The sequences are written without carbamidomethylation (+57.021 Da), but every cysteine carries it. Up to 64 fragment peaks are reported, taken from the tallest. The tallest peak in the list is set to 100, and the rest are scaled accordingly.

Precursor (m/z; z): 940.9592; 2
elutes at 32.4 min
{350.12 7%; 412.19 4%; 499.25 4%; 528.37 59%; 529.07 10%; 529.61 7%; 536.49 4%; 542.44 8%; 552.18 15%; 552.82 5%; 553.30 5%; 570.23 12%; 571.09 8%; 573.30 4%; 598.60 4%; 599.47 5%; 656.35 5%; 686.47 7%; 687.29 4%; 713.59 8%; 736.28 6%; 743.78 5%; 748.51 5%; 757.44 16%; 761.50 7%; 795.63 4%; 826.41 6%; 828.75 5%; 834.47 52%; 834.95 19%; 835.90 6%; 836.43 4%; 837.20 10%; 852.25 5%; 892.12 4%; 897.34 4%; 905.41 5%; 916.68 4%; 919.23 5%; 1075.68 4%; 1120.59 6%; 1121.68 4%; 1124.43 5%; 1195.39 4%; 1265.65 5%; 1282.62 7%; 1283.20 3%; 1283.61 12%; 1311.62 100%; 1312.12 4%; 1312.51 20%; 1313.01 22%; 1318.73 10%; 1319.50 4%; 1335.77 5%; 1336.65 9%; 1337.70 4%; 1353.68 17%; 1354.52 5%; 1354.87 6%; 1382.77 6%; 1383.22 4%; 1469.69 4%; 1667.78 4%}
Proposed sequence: VNPTSAPQGNSAASAPGAQR - 99%
Modifications: none
Formula: C76H125N27O29
Monoisotopic mass: 1879.9137 Da
Mass error: -5.2 ppm
Share of listed intensity explained: 58%
Protein match: Intermembrane lipid transfer protein VPS13-like C-terminal domain-containing protein (AB1Y20_014694, A0AB34IBE9)
Location: 533-552
Species: Prymnesium parvum
Annotated peaks: 1311.62 [y(14)], 528.37 [y(5)], 834.47 [b(9)-18 or y(18)^2+], 1353.68 [b(15)], 757.44 [y(8)], 552.18 [b(6)-18], 570.23 [b(6)], 1336.65 [b(15)-17], 542.44 [a(6)], 1282.62 [b(14)], 686.47 [y(7)], 1382.77 [y(15)], 1335.77 [b(15)-18], 1265.65 [b(14)-17], 599.47 [y(6)], 1354.52 [b(15) isotope], 1124.43 [b(12)], 656.35 [y(14)^2+], 1469.69 [y(16)], 1337.70 [b(15)-17 isotope], 1667.78 [y(18)], 412.19 [b(4)], 499.25 [b(5)], 687.29 [y(7) isotope]

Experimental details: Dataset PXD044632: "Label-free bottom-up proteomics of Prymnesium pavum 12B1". In terms of species, the sample is from Prymnesium parvum. Experimental condition: strain: 12B1; material: lyophilized cell pellet; extract: tryptic peptides (urea/SDS lysate). Proteolysis was carried out with trypsin. How were the spectra acquired? On Orbitrap Fusion, using CID. Fragment m/z values are accurate only to about 0.5.